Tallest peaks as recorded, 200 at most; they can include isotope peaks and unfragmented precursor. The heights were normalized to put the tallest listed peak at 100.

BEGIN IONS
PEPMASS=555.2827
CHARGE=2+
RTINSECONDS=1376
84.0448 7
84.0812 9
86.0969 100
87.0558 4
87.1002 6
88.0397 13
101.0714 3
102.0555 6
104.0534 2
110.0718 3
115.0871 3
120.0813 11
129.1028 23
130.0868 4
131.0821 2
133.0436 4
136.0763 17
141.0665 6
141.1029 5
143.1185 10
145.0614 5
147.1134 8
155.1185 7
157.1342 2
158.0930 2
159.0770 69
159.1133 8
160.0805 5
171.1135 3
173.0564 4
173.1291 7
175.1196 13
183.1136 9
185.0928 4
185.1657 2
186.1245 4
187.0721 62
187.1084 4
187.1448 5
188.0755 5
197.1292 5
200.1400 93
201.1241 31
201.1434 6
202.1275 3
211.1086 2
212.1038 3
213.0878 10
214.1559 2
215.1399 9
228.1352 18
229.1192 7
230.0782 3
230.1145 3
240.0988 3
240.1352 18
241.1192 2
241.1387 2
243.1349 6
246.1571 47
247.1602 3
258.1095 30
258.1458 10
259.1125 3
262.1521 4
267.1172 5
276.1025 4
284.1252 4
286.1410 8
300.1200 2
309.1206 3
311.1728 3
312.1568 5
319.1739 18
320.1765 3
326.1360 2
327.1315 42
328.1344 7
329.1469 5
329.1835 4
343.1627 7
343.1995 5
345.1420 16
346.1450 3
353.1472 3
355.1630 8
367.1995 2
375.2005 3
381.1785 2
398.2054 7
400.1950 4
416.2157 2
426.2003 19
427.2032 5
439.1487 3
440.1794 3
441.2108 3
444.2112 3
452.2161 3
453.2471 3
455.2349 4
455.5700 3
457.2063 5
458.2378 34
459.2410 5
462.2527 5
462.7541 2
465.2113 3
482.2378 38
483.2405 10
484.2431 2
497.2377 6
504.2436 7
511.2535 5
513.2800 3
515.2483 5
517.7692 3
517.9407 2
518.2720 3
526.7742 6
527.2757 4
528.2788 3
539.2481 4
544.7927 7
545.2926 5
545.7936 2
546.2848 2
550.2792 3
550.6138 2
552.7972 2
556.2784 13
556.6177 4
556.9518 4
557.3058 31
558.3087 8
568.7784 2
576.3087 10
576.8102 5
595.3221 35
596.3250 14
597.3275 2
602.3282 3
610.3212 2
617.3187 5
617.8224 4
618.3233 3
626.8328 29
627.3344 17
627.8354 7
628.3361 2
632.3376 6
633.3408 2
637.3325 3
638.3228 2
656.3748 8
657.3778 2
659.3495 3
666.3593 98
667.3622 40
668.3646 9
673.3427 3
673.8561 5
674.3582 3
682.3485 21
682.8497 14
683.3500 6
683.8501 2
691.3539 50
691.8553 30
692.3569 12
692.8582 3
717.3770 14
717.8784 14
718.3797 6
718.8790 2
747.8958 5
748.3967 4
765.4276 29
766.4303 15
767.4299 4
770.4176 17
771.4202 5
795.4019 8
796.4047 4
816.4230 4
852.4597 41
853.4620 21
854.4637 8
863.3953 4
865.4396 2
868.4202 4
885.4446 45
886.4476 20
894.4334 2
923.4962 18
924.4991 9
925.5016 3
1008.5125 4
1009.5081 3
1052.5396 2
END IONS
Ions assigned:
y1+ +R	175.1196
y2+ +S	262.1521
y3+ +G	319.1739
y4+ +Y	482.2378
y5+ +I	595.3221
y6+ +A	666.3593
y7+ +V	765.4276
y8+ +S	852.4597
y9+ +A	923.4962
y9++	462.2527
b2+ +DA	187.0721
b3+ +A	258.1095
b4+ +S	345.1420
b5+ +V	444.2112
b6+ +A	515.2483
y1-NH3+	158.0930
y4-NH3+	465.2113
y9-H2O++	453.2471
b3-H2O+	240.0988
b4-H2O+	327.1315
b5-H2O+	426.2003
b6-H2O+	497.2377
b7-H2O+	610.3212
a1+	88.0397
a2+	159.0770
a3+	230.1145
a5+	416.2157
precursor-H2O++	546.2848
int(VA-CO)	143.1185
int(GS)	145.0614
int(SV-CO)	159.1133
int(VA)	171.1135
int(SV)	187.1084
int(ASV-H2O)	240.1352
int(ASV)	258.1458
int(AASV)	329.1835
immonium L/I	86.0969
immonium Y	136.0763
immonium L/I 13C	87.1002
a2+ 13C	160.0805
b2+ 13C	188.0755
int(ASV-H2O) 13C	241.1387
b3+ 13C	259.1125
y3+ 13C	320.1765
b4-H2O+ 13C	328.1344
b4+ 13C	346.1450
b5-H2O+ 13C	427.2032
y9++ 13C	462.7541
y4+ 13C	483.2405
y4+ 13C2	484.2431
y5+ 13C	596.3250
y5+ 13C2	597.3275
y6+ 13C	667.3622
y6+ 13C2	668.3646
y7+ 13C	766.4303
y7+ 13C2	767.4299
y8+ 13C	853.4620
y8+ 13C2	854.4637
y9+ 13C	924.4991
y9+ 13C2	925.5016
Assignment: DAASVAIYGSR
Confidence in the match: 99%
Chemical formula: C47H76N14O17
Theoretical neutral mass: 1108.5513 Da
Precursor error: -0.4 ppm
Explained intensity: 46%
Bonds covered: 9 of 10
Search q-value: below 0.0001
Order not shown by the fragments: D1-A2

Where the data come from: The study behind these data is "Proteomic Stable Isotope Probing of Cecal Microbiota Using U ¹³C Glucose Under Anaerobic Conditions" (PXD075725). Sample details: organism: mouse cecal microbiota; treatment: 100% U-13C glucose labelling; medium: deoxygenated M9 medium with 0.3 g/L sodium thioglycolate; setting: anaerobic incubation. Enzymatic digestion was performed using trypsin. These are HCD spectra acquired on Orbitrap Fusion Lumos.